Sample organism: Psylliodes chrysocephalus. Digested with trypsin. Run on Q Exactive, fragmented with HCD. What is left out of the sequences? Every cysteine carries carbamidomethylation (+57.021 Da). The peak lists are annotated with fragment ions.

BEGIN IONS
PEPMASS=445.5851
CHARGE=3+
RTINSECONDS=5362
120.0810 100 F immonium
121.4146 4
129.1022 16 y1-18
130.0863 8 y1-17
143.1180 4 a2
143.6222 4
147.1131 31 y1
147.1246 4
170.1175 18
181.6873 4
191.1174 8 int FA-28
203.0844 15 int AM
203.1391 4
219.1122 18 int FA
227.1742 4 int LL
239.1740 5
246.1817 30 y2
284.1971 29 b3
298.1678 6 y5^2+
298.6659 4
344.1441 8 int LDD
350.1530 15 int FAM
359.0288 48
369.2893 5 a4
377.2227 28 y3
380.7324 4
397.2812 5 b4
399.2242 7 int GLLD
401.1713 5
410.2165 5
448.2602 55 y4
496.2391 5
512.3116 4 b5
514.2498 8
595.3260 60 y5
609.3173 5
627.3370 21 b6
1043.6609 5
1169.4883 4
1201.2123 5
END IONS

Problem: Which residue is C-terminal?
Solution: Lysine, i.e. K.

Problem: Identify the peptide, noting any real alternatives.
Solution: LGLLDDLFAMVK (confidence 0.99)

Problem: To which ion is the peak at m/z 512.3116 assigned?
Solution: The signal at m/z 512.3116 corresponds to b5, namely the first 5 residues (LGLLD), charge 1+.